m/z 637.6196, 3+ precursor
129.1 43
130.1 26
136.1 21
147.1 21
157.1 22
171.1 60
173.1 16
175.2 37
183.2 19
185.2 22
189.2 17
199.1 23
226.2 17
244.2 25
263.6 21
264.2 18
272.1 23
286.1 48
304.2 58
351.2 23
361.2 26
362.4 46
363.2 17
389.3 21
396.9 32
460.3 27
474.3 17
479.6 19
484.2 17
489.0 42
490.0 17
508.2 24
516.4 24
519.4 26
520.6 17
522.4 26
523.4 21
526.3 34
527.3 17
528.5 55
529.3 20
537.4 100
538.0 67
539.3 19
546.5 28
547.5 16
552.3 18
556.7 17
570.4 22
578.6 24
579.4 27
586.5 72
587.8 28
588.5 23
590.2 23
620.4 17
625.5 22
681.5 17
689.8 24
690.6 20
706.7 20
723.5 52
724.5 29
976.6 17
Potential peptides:
  STDMGFTPPSS(+79.97)PPTRPR | 0.90
  STDMGFTPPS(+79.97)SPPTRPR | 0.05
Precursor mass error: -1.3 ppm | Intensity explained: 32%
Labelled peaks, assuming the first: 157.1 y1-H2O | 171.1 b2-H2O | 175.2 y1 | 189.2 b2 | 272.1 y2 | 286.1 b3-H2O | 304.2 b3 | 362.4 y6²⁺ | 489.0 y9-H3PO4²⁺ or y8²⁺ | 538.0 y9²⁺ | 586.5 y10²⁺ | 723.5 y6 | 724.5 y6 M+1

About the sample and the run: Sampled organism(s): Mus musculus. The instrument was Orbitrap Fusion Lumos. Expect fragment mass errors of up to 0.5 m/z.